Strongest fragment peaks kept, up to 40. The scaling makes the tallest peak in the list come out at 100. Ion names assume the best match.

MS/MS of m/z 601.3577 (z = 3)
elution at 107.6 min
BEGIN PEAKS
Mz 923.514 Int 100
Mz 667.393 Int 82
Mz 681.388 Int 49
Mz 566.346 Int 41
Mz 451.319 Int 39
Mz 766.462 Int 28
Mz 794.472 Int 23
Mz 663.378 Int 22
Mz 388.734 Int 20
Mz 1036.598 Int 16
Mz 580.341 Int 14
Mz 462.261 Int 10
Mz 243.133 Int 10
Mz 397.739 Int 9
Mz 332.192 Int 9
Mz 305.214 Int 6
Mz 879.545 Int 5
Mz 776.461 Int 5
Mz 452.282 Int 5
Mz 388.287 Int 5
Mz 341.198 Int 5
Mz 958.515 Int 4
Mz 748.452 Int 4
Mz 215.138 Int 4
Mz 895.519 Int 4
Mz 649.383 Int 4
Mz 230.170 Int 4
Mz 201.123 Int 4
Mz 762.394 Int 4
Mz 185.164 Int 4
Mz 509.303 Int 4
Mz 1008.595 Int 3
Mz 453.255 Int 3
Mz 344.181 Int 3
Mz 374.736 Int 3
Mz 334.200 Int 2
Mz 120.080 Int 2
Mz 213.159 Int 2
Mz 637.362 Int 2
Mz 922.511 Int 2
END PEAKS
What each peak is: 451.319 (y(1)) | 566.346 (y(2)) | 667.393 (y(3)) | 334.200 (y(3)^2) | 766.462 (y(4)) | 879.545 (y(5)) | 1008.595 (y(6)) | 452.282 (b(1)) | 509.303 (b(2)) | 580.341 (b(3)) | 681.388 (b(4)) | 794.472 (b(5)) | 923.514 (b(6)) | 1036.598 (b(7)) | 649.383 (y(3)-18) | 748.452 (y(4)-18) | 663.378 (b(4)-18) | 776.461 (b(5)-18) | 895.519 (a(6)) | 185.164 (int IV-28) | 201.123 (int VT) | 213.159 (int IV) | 215.138 (int TL) | 243.133 (int LE) | 344.181 (int TLE) | 120.080 (F immonium) | 305.214 (tag ion)
Putative peptide: [TMTpro]-FGATLEIVTDK[TMTpro] (confidence 99%)
Modified residues: a TMTpro tag on the N-terminus and a TMTpro tag on K11; Elemental formula: C70[13C]14H138N14[15N]4O24; Error: +1.7 ppm; Matched intensity: 86%; Bond coverage: 10 of 10; Organism: Homo sapiens; Observed mass: 1801.051 Da; Order not fixed by the main ion series: none

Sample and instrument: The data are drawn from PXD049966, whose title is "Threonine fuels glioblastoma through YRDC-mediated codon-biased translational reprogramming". Derived from Homo sapiens. Experimental condition: strain: GSC456; material: glioblastoma stem cells; health: glioblastoma; fraction: 04. Digestion enzyme: trypsin. Acquisition: HCD on Orbitrap Fusion Lumos.